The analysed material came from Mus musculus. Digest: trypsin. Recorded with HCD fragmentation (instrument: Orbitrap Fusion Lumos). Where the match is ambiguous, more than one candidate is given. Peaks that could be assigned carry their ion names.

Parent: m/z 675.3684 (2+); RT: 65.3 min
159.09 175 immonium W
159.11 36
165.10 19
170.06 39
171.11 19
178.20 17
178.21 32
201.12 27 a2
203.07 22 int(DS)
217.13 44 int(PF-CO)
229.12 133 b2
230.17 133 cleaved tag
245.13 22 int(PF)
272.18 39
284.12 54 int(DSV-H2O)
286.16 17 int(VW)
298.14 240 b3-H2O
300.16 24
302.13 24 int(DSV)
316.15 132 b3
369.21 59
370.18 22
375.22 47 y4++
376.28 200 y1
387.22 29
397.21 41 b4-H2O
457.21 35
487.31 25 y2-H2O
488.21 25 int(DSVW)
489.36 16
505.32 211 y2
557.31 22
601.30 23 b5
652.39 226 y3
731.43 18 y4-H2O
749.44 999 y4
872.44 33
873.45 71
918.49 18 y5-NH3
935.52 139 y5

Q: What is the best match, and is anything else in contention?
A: IDSVWPFEK[+229.1629]
Certainty: 99%